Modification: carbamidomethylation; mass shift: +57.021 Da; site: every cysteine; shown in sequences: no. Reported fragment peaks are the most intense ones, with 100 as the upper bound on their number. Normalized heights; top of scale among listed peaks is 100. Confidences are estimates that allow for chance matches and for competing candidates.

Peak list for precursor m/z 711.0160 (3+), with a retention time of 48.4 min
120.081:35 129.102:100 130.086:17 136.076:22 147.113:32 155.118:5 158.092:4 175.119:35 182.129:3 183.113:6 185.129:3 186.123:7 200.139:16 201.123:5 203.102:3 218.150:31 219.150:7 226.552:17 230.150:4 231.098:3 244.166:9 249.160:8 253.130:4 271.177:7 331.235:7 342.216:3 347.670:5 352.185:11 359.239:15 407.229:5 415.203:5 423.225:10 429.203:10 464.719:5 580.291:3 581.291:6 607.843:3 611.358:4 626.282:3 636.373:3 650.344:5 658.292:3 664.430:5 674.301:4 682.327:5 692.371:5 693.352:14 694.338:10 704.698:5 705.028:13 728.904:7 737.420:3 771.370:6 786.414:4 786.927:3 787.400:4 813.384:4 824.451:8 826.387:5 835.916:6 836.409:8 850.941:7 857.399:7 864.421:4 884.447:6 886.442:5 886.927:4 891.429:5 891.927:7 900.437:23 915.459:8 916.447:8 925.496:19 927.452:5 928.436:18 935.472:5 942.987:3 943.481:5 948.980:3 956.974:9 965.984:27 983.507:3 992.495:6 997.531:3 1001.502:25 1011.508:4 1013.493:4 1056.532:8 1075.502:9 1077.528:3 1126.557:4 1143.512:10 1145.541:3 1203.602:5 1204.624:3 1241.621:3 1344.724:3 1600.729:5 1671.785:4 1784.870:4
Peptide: M[Oxidation]PVHVNYAFMTSTTKYPK
Est. probability: 99%
Other candidates: none found
Chemical formula: C97H147N23O27S2 | Calculated monoisotopic mass: 2130.0278 Da | Error: -0.8 ppm | Intensity explained: 42% | Bonds covered: 13 of 17 | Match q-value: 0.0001 | Species: Fervidobacterium pennivorans
Fragment ions: 147.113: y1 +K | 244.166: y2 +P | 407.229: y3 +Y | 636.373: y5 +TK | 737.420: y6 +T | 824.451: y7 +S | 925.496: y8 +T | 1056.532: y9 +M | 1203.602: y10 +F | 992.495: y17(2+) | 580.291: b5 | 694.338: b6 +N | 347.670: b6(2+) | 857.399: b7 +Y | 429.203: b7(2+) | 928.436: b8 +A | 464.719: b8(2+) | 1075.502: b9 +F | 129.102: y1-H2O | 130.086: y1-NH3 | 935.472: y16-NH3(2+) | 983.507: y17-H2O(2+) | 1011.508: b9-CH4SO | 900.437: a8 | 120.081: immonium F | 136.076: immonium Y

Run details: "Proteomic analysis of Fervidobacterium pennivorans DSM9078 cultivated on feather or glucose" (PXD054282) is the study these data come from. The analysed material came from Fervidobacterium pennivorans DSM 9078. Sample conditions: strain: DSM 9078; genome: CP003260. Proteins were cut into peptides with trypsin. The instrument was Orbitrap Exploris 480.